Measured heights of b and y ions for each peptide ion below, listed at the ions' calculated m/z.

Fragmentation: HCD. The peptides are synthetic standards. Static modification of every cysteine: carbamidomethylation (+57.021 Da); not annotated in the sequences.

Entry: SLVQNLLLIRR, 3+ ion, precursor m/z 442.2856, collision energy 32
(897.599,2) y7
(670.472,3) y5
(619.409,3) y10++
(562.867,100) y9++
(557.388,3) y4
(513.333,48) y8++
(449.303,16) y7++
(444.304,1) y3
(392.282,3) y6++
(335.740,1) y5++
(331.220,1) y2
(279.198,1) y4++
(201.123,16) b2
(175.119,10) y1

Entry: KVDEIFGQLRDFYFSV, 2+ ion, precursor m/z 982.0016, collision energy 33
(1620.806,3) y13
(1491.763,14) y12
(1448.753,6) b12
(1378.679,100) y11
(1301.685,14) b11
(1231.611,97) y10
(1186.658,8) b10
(1174.589,22) y9
(1046.531,33) y8
(1030.557,6) b9
(933.446,42) y7
(923.462,28) b15++
(917.473,17) b8
(879.946,69) b14++
(810.906,3) y13++
(806.412,83) b13++
(789.414,8) b7
(732.393,39) b6
(724.880,44) b12++
(651.346,36) b11++
(585.324,78) b5
(515.250,3) y4
(472.240,50) b4
(352.187,25) y3
(343.198,86) b3
(228.171,42) b2
(205.118,72) y2
(118.086,14) y1

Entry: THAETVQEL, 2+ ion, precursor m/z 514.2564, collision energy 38
(896.411,5) b8
(767.368,16) b7
(639.310,42) b6
(540.241,80) b5
(439.194,49) b4
(310.151,60) b3
(261.145,4) y2
(239.114,100) b2
(132.102,78) y1

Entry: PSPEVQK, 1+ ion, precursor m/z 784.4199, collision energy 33
(687.367,21) y6
(638.314,12) b6
(600.335,100) y5
(510.256,27) b5
(503.282,4) y4
(411.187,47) b4
(374.240,32) y3
(275.171,28) y2
(185.092,10) b2
(147.113,4) y1

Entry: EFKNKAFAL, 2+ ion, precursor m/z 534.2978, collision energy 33
(936.494,7) b8
(865.457,15) b7
(791.477,60) y7
(718.388,17) b6
(663.382,64) y6
(647.351,11) b5
(549.340,22) y5
(519.256,10) b4
(469.777,17) y8++
(468.751,25) b8++
(396.242,37) y7++
(350.207,13) y3
(277.118,10) b2
(203.139,100) y2
(132.102,93) y1

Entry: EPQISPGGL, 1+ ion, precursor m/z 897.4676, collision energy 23
(768.425,2) y8
(766.373,5) b8
(709.352,3) b7
(671.372,7) y7
(555.277,70) b5
(543.314,8) y6
(468.245,16) b4
(430.230,58) y5
(355.161,7) b3
(343.198,100) y4

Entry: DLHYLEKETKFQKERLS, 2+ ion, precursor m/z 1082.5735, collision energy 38
(1635.906,2) y13
(1522.822,5) y12
(1393.780,9) y11
(1265.685,12) y10
(1136.642,12) y9
(1035.595,8) y8
(968.518,5) y15++
(907.500,9) y7
(899.989,5) y14++
(771.367,4) b6
(760.431,6) y6
(642.325,7) b5
(632.373,5) y5
(529.241,25) b4
(504.278,3) y4
(375.235,7) y3
(366.177,100) b3
(229.118,2) b2
(110.071,53) imm(H)

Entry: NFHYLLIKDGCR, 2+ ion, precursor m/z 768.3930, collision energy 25
(1274.667,6) y10
(1144.615,14) b9
(1137.609,42) y9
(974.545,36) y8
(901.493,12) b7
(861.461,33) y7
(788.409,22) b6
(748.377,26) y6
(711.372,11) y11++
(675.325,18) b5
(637.837,100) y10++
(635.293,27) y5
(569.308,4) y9++
(562.241,23) b4
(507.198,18) y4
(487.776,2) y8++
(399.178,36) b3
(392.171,35) y3
(262.119,3) b2
(175.119,4) y1

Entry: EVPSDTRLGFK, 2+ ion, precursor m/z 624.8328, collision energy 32
(1020.547,24) y9
(923.495,10) y8
(836.462,5) y7
(721.436,10) y6
(560.311,2) y10++
(510.777,100) y9++
(462.251,2) y8++
(361.221,2) y6++
(294.181,1) y2
(229.118,5) b2
(147.113,4) y1